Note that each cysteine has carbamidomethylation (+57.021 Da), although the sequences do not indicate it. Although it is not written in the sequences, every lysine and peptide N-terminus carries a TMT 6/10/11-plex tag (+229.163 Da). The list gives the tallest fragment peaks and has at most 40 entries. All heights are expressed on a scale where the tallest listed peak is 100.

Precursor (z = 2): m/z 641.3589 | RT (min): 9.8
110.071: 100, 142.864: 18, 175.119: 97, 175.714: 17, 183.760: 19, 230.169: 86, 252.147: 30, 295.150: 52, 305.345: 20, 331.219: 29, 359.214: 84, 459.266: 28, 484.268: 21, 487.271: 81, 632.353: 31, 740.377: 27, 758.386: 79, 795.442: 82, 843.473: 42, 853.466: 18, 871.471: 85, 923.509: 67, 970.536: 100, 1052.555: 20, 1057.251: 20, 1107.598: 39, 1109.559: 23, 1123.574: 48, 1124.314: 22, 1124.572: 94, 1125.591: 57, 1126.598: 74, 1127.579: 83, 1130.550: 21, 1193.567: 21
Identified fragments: imm H = 110.071, y1 = 175.119, tag ion = 230.169, y2-NH3 = 295.150, a1 = 331.219, b1 = 359.214, b2 = 487.271, precursor-H2O^2+ = 632.353, b5-H2O = 740.377, b5 = 758.386, y7 = 795.442, a6 = 843.473, b6-H2O = 853.466, b6 = 871.471, y8 = 923.509, b7 = 970.536, b8 = 1107.598
Suggested sequence: EQPSSIVHR
Confidence: secure
Also possible: none
Mods: only the fixed ones | Mass error: -0.6 ppm | Bonds covered: 6 of 8 | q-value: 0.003 | Source protein: EGF-containing fibulin-like extracellular matrix protein 2 (EFEMP2, O95967) | Residues: 338-346 | Measured neutral mass: 1280.703 Da

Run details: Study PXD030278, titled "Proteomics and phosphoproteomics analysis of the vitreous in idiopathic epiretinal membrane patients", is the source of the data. The sample under study is from Homo sapiens. Vitreous lysed with protease and phosphatase inhibitors, acetone-precipitated, trypsin-digested, TMT-labelled, high-pH RP fractionated into 9 fractions, IMAC phosphopeptide enrichment; nanoLC-MS/MS on Orbitrap Exploris 480 with FAIMS, DDA HCD. Sample details: material: vitreous humor. Cleavage enzyme: trypsin. Instrument: Orbitrap Exploris 480 (fragmentation by HCD).